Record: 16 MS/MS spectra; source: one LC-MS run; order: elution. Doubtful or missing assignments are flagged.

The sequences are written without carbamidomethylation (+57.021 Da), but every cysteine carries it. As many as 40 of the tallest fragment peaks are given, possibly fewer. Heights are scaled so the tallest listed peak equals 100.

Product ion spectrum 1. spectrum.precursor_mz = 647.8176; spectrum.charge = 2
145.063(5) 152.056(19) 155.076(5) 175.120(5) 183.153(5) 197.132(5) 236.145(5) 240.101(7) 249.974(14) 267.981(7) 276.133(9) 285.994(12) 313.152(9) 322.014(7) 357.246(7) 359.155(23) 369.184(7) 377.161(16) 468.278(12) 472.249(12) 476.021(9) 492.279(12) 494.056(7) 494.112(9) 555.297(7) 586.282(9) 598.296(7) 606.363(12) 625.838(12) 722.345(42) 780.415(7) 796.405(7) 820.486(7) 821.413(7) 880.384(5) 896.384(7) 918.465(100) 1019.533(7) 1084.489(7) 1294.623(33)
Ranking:
1. SSTTPVPST(ph)PLK, likely, 65%
2. SSTTPVPS(ph)TPLK, unlikely, 20%
Peak annotations for the leading candidate:
y3	357.246
y6	722.345
y7	821.413
y8	918.465
b4	377.161
y8-H3PO4	820.486
b4-H2O	359.155
parent	1294.623

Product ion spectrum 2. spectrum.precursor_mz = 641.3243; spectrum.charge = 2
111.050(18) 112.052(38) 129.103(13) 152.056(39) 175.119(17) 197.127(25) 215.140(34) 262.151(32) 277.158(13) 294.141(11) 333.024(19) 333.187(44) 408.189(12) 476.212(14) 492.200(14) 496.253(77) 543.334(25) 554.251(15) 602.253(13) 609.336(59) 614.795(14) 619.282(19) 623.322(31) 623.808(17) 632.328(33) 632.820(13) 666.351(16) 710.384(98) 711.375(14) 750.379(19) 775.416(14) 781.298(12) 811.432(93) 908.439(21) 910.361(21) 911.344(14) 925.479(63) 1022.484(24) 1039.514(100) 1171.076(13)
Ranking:
1. ELNNTTLYASR, confident, 99%
Peak annotations:
y1	175.119
y2	262.151
y3	333.187
y4	496.253
y5	609.336
y6	710.384
y7	811.432
y8	925.479
y9	1039.514
y8-NH3	908.439
y9-NH3	1022.484
b5-H2O	554.251
a2	215.140
parent-H2O++	632.328
parent-NH3++	632.820

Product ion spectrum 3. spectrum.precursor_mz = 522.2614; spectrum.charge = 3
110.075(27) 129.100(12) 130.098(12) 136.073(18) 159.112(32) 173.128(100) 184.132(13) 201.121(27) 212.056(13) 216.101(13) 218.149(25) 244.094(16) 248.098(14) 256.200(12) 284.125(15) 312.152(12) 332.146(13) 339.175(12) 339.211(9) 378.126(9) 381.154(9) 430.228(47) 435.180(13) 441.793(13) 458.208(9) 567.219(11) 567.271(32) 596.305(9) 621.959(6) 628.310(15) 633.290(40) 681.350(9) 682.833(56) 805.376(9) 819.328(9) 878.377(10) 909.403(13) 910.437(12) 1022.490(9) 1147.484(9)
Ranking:
1. SLVDQLNNNHPDAK, probable, 90%
Peak annotations:
y2	218.149
y4	430.228
y8	909.403
y9	1022.490
y11++	633.290
y12++	682.833
b2	201.121
y1-H2O	129.100
y10-NH3++	567.271
a2	173.128

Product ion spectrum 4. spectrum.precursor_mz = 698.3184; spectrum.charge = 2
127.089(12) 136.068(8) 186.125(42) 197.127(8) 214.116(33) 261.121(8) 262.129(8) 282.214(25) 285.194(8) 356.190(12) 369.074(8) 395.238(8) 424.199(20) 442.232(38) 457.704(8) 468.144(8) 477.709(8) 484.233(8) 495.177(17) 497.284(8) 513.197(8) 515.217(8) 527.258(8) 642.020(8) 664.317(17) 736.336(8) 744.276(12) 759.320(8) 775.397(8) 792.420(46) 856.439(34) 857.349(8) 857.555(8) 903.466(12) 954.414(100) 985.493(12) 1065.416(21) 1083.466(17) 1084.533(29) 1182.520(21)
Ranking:
1. NVVEPIS(ph)PM(ox)SAR, likely, 65%
2. NVVEPISPM(ox)S(ph)AR, unlikely, 25%
Peak annotations for the leading candidate:
y6	744.276
y7	857.349
y8	954.414
y8++	477.709
y9	1083.466
y10	1182.520
b2	214.116
b4	442.232
y8-H3PO4	856.439
y9-H3PO4	985.493
y10-H3PO4	1084.533
a2	186.125
a3	285.194

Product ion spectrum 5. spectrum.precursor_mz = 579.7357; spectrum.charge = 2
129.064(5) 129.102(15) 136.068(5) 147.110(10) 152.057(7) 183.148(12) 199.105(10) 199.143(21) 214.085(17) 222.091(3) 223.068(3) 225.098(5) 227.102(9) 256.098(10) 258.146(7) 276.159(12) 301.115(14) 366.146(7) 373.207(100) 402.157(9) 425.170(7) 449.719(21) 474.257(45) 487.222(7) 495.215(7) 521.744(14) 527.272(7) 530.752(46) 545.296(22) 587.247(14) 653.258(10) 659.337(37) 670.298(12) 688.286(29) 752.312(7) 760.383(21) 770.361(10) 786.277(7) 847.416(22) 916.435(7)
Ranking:
1. SGS(ph)STNATPEK, likely, 75%
2. S(ph)GSSTNATPEK, unlikely, 25%
Peak annotations for the leading candidate:
y1	147.110
y2	276.159
y3	373.207
y4	474.257
y5	545.296
y6	659.337
y7	760.383
y8	847.416
b8	786.277
y1-H2O	129.102
y2-H2O	258.146
y9-H3PO4	916.435
b3-H3PO4	214.085
b4-H3PO4	301.115
b5-H3PO4	402.157
b7-H3PO4	587.247
b8-H3PO4	688.286
parent-H3PO4++	530.752
PE internal	227.102

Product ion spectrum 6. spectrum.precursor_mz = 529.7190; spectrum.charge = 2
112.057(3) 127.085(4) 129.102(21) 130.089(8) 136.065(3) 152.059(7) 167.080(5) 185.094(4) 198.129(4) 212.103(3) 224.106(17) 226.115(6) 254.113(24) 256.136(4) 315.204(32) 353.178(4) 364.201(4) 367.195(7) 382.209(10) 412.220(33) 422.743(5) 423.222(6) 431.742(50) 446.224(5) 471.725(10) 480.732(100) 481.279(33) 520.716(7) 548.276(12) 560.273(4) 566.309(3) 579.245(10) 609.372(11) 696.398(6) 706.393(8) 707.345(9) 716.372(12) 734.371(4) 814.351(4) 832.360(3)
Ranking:
1. S(ph)PSKPS(ph)PAK, confident, 99%
Peak annotations:
y3	315.204
y5	579.245
y6	707.345
y8++	446.224
y1-H2O	129.102
y5-H3PO4	481.279
y6-H3PO4	609.372
y7-H3PO4	696.398
b2-H3PO4	167.080
b3-H3PO4	254.113
b4-H3PO4	382.209
b8-H3PO4	814.351
parent-H3PO4++	480.732
parent-H2O++	520.716

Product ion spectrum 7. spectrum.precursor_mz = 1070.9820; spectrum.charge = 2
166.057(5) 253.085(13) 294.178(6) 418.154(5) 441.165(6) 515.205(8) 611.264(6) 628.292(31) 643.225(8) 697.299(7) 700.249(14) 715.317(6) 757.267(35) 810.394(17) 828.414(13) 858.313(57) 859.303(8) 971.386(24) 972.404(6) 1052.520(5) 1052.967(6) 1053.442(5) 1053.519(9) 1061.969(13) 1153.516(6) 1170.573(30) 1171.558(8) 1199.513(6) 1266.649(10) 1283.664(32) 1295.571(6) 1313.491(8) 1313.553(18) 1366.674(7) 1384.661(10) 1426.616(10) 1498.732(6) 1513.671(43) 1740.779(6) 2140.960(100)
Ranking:
1. DDIGNISINDILTGGSDSTSM(ox), confident, 99%
Peak annotations:
y2	253.085
y4	441.165
y6	643.225
y7	700.249
y8	757.267
y9	858.313
y10	971.386
y12	1199.513
y13	1313.553
y14	1426.616
y15	1513.671
y17	1740.779
b5	515.205
b6	628.292
b7	715.317
b8	828.414
b11	1170.573
b12	1283.664
b15	1498.732
b6-NH3	611.264
b8-H2O	810.394
b11-NH3	1153.516
b13-H2O	1366.674
parent-H2O++	1061.969
parent	2140.960

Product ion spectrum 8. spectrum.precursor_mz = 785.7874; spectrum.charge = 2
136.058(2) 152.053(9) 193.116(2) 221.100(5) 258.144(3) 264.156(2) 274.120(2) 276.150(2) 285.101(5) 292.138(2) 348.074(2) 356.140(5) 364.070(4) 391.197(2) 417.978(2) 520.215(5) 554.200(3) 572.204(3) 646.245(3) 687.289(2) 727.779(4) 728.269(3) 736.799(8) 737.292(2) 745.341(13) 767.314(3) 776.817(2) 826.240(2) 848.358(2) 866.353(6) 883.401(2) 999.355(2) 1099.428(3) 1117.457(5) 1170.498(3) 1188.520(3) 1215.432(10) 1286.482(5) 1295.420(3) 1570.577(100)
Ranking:
1. M(ox)HASESS(ph)PQEDEK, likely, 80%
2. M(ox)HASES(ph)SPQEDEK, unlikely, 15%
Peak annotations for the leading candidate:
y4	520.215
y6	745.341
y8	999.355
y10	1215.432
y11	1286.482
b2	285.101
b3	356.140
b5	572.204
b7	826.240
b11	1295.420
y2-H2O	258.144
y10-H3PO4	1117.457
y11-H3PO4	1188.520
b3-CH4SO	292.138
b5-H2O	554.200
b7-H3PO4	728.269
parent-H3PO4++	736.799

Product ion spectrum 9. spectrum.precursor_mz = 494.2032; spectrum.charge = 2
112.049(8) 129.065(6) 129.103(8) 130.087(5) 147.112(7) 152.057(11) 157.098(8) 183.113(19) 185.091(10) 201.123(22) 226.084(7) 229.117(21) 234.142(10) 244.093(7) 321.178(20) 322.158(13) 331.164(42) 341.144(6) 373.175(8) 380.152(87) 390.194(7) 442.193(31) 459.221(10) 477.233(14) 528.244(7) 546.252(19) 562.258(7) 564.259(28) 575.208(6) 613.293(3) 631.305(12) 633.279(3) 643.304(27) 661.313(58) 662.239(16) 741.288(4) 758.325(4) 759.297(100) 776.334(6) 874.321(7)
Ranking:
1. LDPSSS(ph)SSK, likely, 75%
2. LDPSS(ph)SSSK, unlikely, 15%
3. LDPSSSS(ph)SK, unlikely, 5%
Peak annotations for the leading candidate:
y1	147.112
y2	234.142
y3	321.178
y5	575.208
y6	662.239
y7	759.297
y7++	380.152
y8	874.321
b2	229.117
y1-H2O	129.103
y1-NH3	130.087
y4-H3PO4	390.194
y5-H3PO4	477.233
y6-H3PO4	564.259
y7-H3PO4	661.313
y7-H2O	741.288
y7-H3PO4++	331.164
y8-H3PO4	776.334
a2	201.123
PS-CO internal	157.098
PS internal	185.091

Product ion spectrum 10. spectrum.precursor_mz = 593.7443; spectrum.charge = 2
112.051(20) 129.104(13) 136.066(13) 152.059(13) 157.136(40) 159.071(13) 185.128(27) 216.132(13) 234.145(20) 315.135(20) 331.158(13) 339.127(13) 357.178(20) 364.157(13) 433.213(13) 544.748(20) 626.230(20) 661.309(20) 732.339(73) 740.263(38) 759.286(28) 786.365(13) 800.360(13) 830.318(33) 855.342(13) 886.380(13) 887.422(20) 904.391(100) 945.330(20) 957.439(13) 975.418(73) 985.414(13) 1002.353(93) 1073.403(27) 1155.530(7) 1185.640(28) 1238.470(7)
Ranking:
1. LAGDAS(ph)PTCSK, likely, 80%
2. LAGDASPT(ph)CSK, unlikely, 15%
Peak annotations for the leading candidate:
y2	234.145
y6	759.286
y7	830.318
y8	945.330
y9	1002.353
y10	1073.403
b2	185.128
b4	357.178
y2-H2O	216.132
y6-H3PO4	661.309
y6-H3PO4++	331.158
y7-H3PO4	732.339
y9-H3PO4	904.391
y10-H3PO4	975.418
a2	157.136
parent-H3PO4++	544.748

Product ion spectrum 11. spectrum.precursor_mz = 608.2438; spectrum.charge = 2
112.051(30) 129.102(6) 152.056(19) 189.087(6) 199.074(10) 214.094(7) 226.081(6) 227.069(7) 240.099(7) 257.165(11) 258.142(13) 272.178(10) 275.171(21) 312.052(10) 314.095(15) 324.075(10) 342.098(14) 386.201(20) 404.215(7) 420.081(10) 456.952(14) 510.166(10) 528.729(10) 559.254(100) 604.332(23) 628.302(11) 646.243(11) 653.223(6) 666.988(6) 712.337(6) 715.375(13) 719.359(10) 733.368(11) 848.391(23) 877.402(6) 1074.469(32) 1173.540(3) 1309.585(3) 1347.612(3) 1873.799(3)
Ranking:
1. AS(ph)EDESIEQK, confident, 99%
Peak annotations:
y2	275.171
y3	404.215
y5	604.332
y6	733.368
y7	848.391
y1-H2O	129.102
y2-NH3	258.142
y3-H2O	386.201
y6-H2O	715.375
parent-H3PO4++	559.254

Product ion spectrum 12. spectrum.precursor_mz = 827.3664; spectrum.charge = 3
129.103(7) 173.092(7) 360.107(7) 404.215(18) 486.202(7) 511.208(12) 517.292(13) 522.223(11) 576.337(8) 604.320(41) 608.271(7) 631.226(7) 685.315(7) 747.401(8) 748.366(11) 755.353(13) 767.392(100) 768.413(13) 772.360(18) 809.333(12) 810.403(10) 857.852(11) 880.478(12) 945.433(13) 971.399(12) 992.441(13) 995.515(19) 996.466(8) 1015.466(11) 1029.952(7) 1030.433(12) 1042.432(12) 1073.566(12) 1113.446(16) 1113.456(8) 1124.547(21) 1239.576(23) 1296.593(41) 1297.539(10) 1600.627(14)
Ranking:
1. TAPDGS(ph)PPPAAAAGDEDIYSIDAAK, confident, 99%
Peak annotations:
y4	404.215
y5	517.292
y6	604.320
y7	767.392
y8	880.478
y9	995.515
y10	1124.547
y11	1239.576
y12	1296.593
y15++	755.353
b2	173.092
b10	971.399
b11	1042.432
b12	1113.456
b17	1600.627
y1-H2O	129.103
b6-H3PO4	511.208
b7-H3PO4	608.271
b12-H3PO4	1015.466
DED internal	360.107

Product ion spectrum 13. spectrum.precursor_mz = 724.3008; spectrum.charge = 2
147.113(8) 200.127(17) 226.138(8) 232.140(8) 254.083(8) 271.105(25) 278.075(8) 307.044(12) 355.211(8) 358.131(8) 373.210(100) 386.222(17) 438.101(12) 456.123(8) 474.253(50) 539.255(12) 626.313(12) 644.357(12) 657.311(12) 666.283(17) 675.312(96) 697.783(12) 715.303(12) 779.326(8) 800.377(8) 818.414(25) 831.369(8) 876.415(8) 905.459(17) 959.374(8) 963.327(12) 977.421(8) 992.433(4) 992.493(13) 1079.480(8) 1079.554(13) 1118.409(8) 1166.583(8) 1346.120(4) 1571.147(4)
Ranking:
1. S(ph)NSSSSSSGLTPEK, possible, 55%
2. SNS(ph)SSSSSGLTPEK, unlikely, 35%
3. SNSS(ph)SSSSGLTPEK, unlikely, 10%
Peak annotations for the leading candidate:
y1	147.113
y3	373.210
y4	474.253
y6	644.357
y9	905.459
y10	992.493
b3-H3PO4	271.105
b4-H3PO4	358.131
b4-H2O	438.101
b11-H3PO4	977.421
parent-H3PO4++	675.312
parent-H2O++	715.303

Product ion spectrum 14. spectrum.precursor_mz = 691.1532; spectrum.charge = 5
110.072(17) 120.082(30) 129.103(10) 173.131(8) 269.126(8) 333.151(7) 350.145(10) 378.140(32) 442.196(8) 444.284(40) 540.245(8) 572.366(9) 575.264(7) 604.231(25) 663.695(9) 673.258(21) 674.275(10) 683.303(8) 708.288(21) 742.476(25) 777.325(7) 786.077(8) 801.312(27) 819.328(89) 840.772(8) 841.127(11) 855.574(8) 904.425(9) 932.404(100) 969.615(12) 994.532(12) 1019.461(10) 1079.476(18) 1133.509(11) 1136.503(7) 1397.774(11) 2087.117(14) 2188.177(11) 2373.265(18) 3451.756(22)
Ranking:
1. (pyro)-QEHPESQIFGQTVTTNHHGELENLGIKPSLK, confident, 99%
Peak annotations:
y4	444.284
y5	572.366
y7	742.476
y8	855.574
y9	969.615
y13	1397.774
y18++	994.532
y19	2087.117
y20	2188.177
y22	2373.265
y23+++	840.772
b3	378.140
b5	604.231
b7	819.328
b8	932.404
b9	1079.476
b9++	540.245
b10	1136.503
b12++	683.303
y1-H2O	129.103
b6-H2O	673.258
b7-H2O	801.312
b18-NH3++	1019.461
a3	350.145
PESQ internal	442.196
immonium H	110.072
immonium F	120.082

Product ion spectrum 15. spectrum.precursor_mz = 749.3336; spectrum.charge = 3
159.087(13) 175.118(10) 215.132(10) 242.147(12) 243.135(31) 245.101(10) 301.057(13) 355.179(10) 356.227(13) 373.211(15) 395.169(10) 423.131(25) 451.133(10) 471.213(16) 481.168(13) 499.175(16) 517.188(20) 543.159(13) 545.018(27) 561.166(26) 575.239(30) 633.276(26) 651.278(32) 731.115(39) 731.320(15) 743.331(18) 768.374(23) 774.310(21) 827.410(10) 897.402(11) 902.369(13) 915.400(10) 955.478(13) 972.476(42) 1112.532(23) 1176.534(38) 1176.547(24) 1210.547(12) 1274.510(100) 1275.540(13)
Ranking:
1. IELQSQSWPM(ox)QQSFS(ph)PEK, probable, 85%
2. IELQSQSWPM(ox)QQS(ph)FSPEK, unlikely, 5%
Peak annotations for the leading candidate:
y3	373.211
y6	774.310
y7	902.369
y10	1274.510
b2	243.135
b8	972.476
y10-H3PO4	1176.534
b7-H2O	768.374
parent-H2O+++	743.331

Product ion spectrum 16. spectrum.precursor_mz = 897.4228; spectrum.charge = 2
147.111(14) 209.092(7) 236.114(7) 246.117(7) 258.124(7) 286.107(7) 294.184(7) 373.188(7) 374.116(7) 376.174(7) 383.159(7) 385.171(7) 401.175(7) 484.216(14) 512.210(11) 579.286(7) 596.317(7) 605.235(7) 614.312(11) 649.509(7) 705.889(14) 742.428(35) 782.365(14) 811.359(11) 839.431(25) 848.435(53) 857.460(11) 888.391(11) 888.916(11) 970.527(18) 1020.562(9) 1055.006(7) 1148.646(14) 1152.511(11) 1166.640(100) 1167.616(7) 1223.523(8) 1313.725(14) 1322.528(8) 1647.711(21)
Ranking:
1. (ac)-SSS(ph)PFPVLDNRPIDK, possible, 55%
2. (ac)-S(ph)SSPFPVLDNRPIDK, unlikely, 25%
3. (ac)-SS(ph)SPFPVLDNRPIDK, unlikely, 15%
Peak annotations for the leading candidate:
y1	147.111
y6	742.428
y7	857.460
y8	970.527
y10	1166.640
y11	1313.725
y12++	705.889
b14	1647.711
y10-H2O	1148.646
b3-H3PO4	286.107
b4-H3PO4	383.159
b8-H3PO4	839.431
parent-H3PO4++	848.435
parent-NH3++	888.916

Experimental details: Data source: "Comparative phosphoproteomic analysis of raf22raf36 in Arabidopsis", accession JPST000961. The sample is from Arabidopsis thaliana. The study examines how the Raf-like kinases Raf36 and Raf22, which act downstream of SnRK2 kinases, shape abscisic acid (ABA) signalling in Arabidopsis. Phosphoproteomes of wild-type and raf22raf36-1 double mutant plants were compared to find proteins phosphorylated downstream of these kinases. The proteins were cleaved with trypsin. Mass spectrometer used: TripleTOF 5600.